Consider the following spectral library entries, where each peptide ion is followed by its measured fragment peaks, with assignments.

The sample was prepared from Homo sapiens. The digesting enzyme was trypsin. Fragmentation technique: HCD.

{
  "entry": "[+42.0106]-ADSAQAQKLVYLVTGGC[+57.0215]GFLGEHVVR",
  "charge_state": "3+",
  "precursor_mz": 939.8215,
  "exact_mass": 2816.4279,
  "mz_array": [120.08,136.08,175.12,215.14,243.13,274.19,283.14,311.14,369.14,387.15,390.21,403.23,478.25,510.32,527.78,586.25,587.30,609.31,622.35,644.31,665.85,666.34,681.31,694.84,696.38,697.40,720.33,728.40,737.36,744.37,765.91,809.47,810.49,826.42,861.47,861.98,882.45,891.46,912.42,935.00,935.51,955.48,956.50,990.54,1013.55,1054.55,1080.52,1100.09,1137.58,1164.14,1164.60,1173.58,1206.62,1208.60,1217.62,1230.59,1281.71,1282.71,1287.63,1330.71,1331.70,1388.68,1429.77,1487.73],
  "intensity_array": [379,557,148,120,176,153,115,108,170,204,134,151,200,159,469,166,116,416,144,160,233,171,109,292,472,153,122,999,211,121,174,317,173,160,202,325,179,852,110,144,270,333,251,261,360,597,181,139,304,115,123,203,582,153,387,269,138,217,658,146,149,814,119,154],
  "ann": ["F immonium","Y immonium","y1","","","y2","","","b4-H2O","b4","","","b9^2","y4","b10^2","b6","y10^2","b11^2","","y12^2","b12^2","","","y13^2","y6","","","","","y14^2","b14^2","y7","","","","","y16^2","","","","","b9","","","y9","b10","","","","","","y10","","","b11","y11","","","y12","b12","b12 iso1","y13","b13","y14"]
}
Conf.: 0.99

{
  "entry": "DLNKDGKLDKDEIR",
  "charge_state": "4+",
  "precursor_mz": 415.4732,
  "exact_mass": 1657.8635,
  "mz_array": [102.06,110.07,115.05,120.08,129.07,129.10,130.07,130.09,136.08,137.10,137.12,141.10,143.12,146.06,147.11,155.13,159.08,159.09,167.02,170.06,171.11,175.12,183.11,185.13,197.13,201.12,209.09,212.15,226.12,229.12,251.15,258.15,276.15,288.20,330.18,358.54,358.87,364.23,365.70,388.20,409.22,410.97,411.22,417.25,428.22,434.24,439.58,442.91,443.24,444.74,471.92,472.25,477.59,477.93,518.61,522.30,532.27,537.30,586.29,594.81,646.27,659.36,660.36,775.39],
  "intensity_array": [162,290,64,189,101,984,270,188,556,88,178,95,180,85,215,148,79,99,309,105,96,299,115,78,73,999,99,65,136,120,126,105,67,395,245,140,183,117,67,105,91,70,102,196,65,72,80,87,113,203,77,156,168,209,70,80,201,145,100,236,129,66,196,122],
  "ann": ["E immonium","","","","","","","","","","","","","","","","","","","","","y1","","","","a2","","","","b2","","","","y2","","y9^3","y9^3 iso1","","","y6^2","","precursor-H2O^4","precursor-NH3^4","y3","","","y11^3","","","y7^2","","","y12^3","y12^3 iso1","","","y4","y9^2","b5","y10^2","","","y5","y6"]
}
Conf.: 0.99

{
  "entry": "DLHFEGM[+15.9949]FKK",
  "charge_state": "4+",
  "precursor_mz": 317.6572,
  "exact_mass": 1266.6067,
  "mz_array": [110.07,113.11,120.08,124.04,129.10,130.09,141.10,143.12,147.11,166.06,166.09,171.11,200.10,201.12,205.06,211.64,212.98,213.99,225.13,230.99,232.00,234.12,242.00,249.12,251.15,253.16,255.99,257.14,261.13,272.02,272.66,275.21,276.17,281.67,285.13,289.02,299.17,303.14,306.16,313.67,319.84,325.84,331.14,337.19,341.17,347.17,363.53,369.18,376.19,408.20,419.72,422.27,424.21,433.71,436.20,451.73,453.23,456.21,471.20,478.21,520.26,545.27,562.34,626.33],
  "intensity_array": [395,90,999,54,355,135,167,84,184,65,47,130,51,185,49,51,76,262,73,71,139,67,112,89,121,81,615,80,58,87,47,100,144,272,135,68,76,324,370,357,174,320,303,484,162,433,46,427,69,69,52,204,44,50,54,68,94,53,70,47,56,58,66,72],
  "ann": ["H immonium","","F immonium","","y1-H2O","y1-NH3","","","y1","","","","","a2","","y3^2","","","","","","","","","","","","","","","","y2","","y5-CH4SO^2","","","","","","y5^2","","","","","","y8^3","","y6-H2O^2","","","y7-CH4SO^2","y3","","","","y7^2","","","int. HFEG","","y8^2","","y5-CH4SO","y5"]
}
Conf.: 0.99